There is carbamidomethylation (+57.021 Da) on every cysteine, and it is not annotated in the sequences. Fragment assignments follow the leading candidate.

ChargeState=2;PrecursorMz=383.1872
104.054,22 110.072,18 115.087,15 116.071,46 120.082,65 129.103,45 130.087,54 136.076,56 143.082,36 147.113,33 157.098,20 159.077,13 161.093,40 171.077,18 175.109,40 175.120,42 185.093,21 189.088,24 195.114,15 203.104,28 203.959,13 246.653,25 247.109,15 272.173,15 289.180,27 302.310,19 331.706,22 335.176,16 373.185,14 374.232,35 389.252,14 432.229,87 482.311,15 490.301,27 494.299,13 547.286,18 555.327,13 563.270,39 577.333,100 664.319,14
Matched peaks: y1+ = 147.113; y3+ = 335.176; y4+ = 432.229; y5+ = 563.270; y6+ = 664.319; b2+ = 203.104; y1-H2O+ = 129.103; y1-NH3+ = 130.087; b2-H2O+ = 185.093; a2+ = 175.109; imm. M = 104.054
ID: TTMPGMK
Confidence: firm
Competing matches: nothing close
Modifications: none
Monoisotopic mass: 764.3561 Da
Matched intensity: 33%
Bond coverage: 5 of 6
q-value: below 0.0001
From protein: Probable aminopeptidase NPEPL1 (NPEPL1, A0AAF6DME4)
Residues: 275-281
Measured neutral mass: 764.360 Da
Order taken from the database: G5-M6

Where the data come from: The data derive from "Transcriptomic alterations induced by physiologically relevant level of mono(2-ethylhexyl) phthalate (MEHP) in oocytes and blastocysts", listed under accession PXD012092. The sample comes from Bos taurus. Cleaved with trypsin. Recorded on Q Exactive.